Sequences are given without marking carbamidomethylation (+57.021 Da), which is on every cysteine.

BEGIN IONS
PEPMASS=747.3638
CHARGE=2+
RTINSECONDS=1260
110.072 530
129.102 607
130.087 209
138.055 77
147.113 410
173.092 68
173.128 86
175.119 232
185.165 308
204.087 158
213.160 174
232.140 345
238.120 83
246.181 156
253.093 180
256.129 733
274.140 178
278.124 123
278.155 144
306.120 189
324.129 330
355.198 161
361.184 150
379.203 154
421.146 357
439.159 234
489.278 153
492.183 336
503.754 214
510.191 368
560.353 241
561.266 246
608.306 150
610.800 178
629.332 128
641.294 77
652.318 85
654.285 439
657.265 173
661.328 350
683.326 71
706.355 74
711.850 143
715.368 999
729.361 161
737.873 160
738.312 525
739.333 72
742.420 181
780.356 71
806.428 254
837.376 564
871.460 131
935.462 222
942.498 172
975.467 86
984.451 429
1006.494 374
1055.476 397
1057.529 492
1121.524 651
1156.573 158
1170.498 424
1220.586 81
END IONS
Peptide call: ATTVDAEGM[Oxidation]IKEGR (confident)
Modifications: oxidation on M9; Mass error: -4.1 ppm; Intensity explained: 41%; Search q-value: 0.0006; Precursor neutral mass: 1492.713 Da
Peaks accounted for:
b2	173.092
y1	175.119
y2	232.140
b3-H2O	256.129
b3	274.140
b4-H2O	355.198
y3	361.184
y4	489.278
y9²⁺	503.754
y10²⁺	561.266
y11²⁺	610.800
y12-H2O²⁺	652.318
y12²⁺	661.328
y13²⁺	711.850
precursor-CH4SO²⁺	715.368
y7-CH4SO	742.420
y7	806.428
y8-CH4SO	871.460
y8	935.462
y9-CH4SO	942.498
y9	1006.494
y10-CH4SO	1057.529
y10	1121.524
y11	1220.586

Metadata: Protein cleavage by trypsin.